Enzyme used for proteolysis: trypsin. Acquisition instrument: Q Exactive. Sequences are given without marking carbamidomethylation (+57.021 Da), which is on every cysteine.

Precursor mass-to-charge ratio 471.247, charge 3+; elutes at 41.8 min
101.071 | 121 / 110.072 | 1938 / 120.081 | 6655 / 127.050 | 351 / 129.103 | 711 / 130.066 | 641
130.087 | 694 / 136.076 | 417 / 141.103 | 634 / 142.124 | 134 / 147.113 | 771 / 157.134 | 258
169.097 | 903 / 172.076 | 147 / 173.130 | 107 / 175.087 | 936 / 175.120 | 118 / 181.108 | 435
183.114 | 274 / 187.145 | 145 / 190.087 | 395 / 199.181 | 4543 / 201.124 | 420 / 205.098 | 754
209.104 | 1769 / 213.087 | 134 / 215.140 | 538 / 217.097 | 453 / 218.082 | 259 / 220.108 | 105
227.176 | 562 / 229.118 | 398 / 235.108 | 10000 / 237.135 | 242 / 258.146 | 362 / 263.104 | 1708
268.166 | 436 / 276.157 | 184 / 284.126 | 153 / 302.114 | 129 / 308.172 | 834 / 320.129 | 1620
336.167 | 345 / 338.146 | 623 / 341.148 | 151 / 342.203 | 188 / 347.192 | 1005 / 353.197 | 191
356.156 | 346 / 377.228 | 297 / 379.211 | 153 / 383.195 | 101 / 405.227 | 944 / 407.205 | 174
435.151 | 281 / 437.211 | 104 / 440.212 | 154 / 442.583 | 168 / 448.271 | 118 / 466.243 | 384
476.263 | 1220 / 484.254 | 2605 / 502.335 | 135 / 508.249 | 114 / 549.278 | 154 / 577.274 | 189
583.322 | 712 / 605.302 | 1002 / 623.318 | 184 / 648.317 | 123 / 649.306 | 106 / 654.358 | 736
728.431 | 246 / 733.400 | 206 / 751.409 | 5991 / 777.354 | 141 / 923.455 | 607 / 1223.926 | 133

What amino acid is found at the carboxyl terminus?
Lysine (K).

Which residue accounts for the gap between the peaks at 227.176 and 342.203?
Observed difference: 115.027. Matching residue: aspartate (D). Residue mass: 115.027.

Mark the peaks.
imm. H (110.072), imm. F (120.081), y1-H2O (129.103), y2-NH3++ (130.066), y1-NH3 (130.087), PA-CO internal (141.103), y1 (147.113), PA internal (169.097), HA-CO internal (181.108), a2 (199.181), ID-CO internal (201.124), FG internal (205.098), HA internal (209.104), DP internal (213.087), b2 (227.176), ID internal (229.118), DF-CO internal (235.108), VH internal (237.135), y2-H2O (258.146), DF internal (263.104), PAV internal (268.166), y2 (276.157), DPA internal (284.126), AVH internal (308.172), HAE internal (338.146), GDPA internal (341.148), b3 (342.203), y3 (347.192), AVHA internal (379.211), DPAV internal (383.195), PAVH internal (405.227), DFGD internal (435.151), y4-H2O (466.243), PAVHA internal (476.263), y4 (484.254), y5 (583.322), PAVHAE internal (605.302), y6 (654.358), y7-H2O (733.400), y7 (751.409), y9 (923.455)

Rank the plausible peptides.
1) IIDFGDPAVHAEK 99%

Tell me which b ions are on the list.
b2 and b3.

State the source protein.
Cyclic nucleotide-binding domain-containing protein (HMPREF9195_00353, A0AA87NTG0, Treponema medium), residues 52 to 64.

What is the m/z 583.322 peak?
For m/z 583.322, the assignment is y5: the last 5 residues (VHAEK), charge 1+.

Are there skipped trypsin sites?
No.